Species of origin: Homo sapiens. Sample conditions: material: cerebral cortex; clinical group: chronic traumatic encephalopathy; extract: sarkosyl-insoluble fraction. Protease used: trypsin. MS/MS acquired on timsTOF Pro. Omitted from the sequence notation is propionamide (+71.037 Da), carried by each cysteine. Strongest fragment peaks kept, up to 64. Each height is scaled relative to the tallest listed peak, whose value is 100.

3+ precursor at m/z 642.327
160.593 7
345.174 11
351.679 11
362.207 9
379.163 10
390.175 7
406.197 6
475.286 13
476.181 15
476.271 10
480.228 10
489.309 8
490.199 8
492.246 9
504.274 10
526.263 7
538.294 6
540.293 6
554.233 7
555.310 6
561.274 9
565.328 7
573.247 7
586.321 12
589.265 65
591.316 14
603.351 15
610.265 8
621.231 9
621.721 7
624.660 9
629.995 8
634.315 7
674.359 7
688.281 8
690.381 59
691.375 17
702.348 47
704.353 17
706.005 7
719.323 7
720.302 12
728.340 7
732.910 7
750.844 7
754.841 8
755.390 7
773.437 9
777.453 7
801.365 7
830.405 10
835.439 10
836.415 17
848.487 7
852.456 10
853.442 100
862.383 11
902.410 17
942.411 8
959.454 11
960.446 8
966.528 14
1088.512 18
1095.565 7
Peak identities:
362.207,y3
475.286,y4
603.351,y5
690.381,y6
853.442,y7
966.528,y8
1095.565,y9
476.181,b4
589.265,b5
702.348,b6
830.405,b7
959.454,b8
345.174,y3-NH3
586.321,y5-NH3
835.439,y7-H2O
836.415,y7-NH3
942.411,b8-NH3
561.274,a5
674.359,a6
379.163,int. YSQ
406.197,int. EIY
492.246,int. IYSQ
Putative peptide: M(ox)AEQIIQEIYSQIQSK
Assignment confidence: secure, 99%
Modified residues: oxidation on M1
Molecular formula: C83H137N21O29S
Theoretical neutral mass: 1923.9612 Da
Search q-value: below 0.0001
From protein: Transketolase (TKT, P29401)
Measured neutral mass: 1923.959 Da
Termini: one end was not made by the enzyme